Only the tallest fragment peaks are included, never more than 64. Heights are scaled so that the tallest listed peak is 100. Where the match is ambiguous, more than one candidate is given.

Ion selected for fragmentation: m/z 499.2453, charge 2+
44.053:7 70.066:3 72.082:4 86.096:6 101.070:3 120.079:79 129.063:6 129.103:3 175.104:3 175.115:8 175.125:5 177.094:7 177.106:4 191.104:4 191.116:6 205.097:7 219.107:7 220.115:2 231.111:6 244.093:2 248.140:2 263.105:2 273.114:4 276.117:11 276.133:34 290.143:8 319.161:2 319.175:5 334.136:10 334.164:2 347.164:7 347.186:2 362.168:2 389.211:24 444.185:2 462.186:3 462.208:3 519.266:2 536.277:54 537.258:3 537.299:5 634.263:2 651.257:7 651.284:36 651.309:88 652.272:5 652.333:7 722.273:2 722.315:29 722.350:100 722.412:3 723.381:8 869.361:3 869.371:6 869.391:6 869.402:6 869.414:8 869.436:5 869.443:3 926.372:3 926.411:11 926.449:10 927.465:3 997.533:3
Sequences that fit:
1. AGFADFVDR, 0.99
Mods: none; Molecular formula: C45H64N12O14; Precursor error: +9.6 ppm; Bonds covered: 8 of 8; Protein match: Lysine--tRNA ligase (lysS, A5VI67); Position in protein: 73-81; Organism: Limosilactobacillus reuteri; Stretches of unproven order: none
Assignments: 175.12 y1, 290.14 y2, 389.21 y3, 536.28 y4, 651.31 y5, 722.35 y6, 869.41 y7, 926.45 y8, 129.06 b2, 276.13 b3, 347.16 b4, 462.21 b5, 273.11 y2-NH3, 519.27 y4-NH3, 634.26 y5-NH3, 444.19 b5-H2O, 101.07 a2, 248.14 a3, 319.18 a4, 205.10 internal GF, 263.11 internal DF, 334.14 internal FAD, 362.17 internal DFV, 72.08 Imm-V, 120.08 Imm-F, 927.47 y8 iso1

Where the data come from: Sample conditions: organism: Lactobacillus reuteri; strain: ATCC 23272; material: cell pellet; time: 60 h growth; medium: MRS broth, anaerobic. enzyme=trypsin. Tandem mass spectra were obtained on TripleTOF 5600.